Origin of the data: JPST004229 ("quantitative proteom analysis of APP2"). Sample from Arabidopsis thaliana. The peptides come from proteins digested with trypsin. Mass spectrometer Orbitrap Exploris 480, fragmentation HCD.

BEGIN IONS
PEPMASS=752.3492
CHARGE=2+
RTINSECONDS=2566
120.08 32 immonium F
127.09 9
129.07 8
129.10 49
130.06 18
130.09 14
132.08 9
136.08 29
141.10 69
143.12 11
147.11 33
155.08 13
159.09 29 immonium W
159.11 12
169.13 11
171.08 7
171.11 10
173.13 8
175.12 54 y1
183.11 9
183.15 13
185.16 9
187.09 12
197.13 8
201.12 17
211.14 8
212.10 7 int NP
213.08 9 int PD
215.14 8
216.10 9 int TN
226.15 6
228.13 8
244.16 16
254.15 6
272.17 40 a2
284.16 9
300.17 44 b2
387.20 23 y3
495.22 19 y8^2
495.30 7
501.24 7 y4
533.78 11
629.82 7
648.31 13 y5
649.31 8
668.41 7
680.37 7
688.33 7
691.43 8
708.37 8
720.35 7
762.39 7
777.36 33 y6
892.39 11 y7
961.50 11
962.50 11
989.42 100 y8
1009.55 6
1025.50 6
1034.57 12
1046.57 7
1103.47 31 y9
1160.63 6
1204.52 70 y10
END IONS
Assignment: LWTNPDEFNPDR, 99%
Modifications: none; Formula: C67H94N18O22; Share of listed intensity explained: 48%; Cleavages seen: 9 of 11; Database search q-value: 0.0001; Measured neutral mass: 1502.684 Da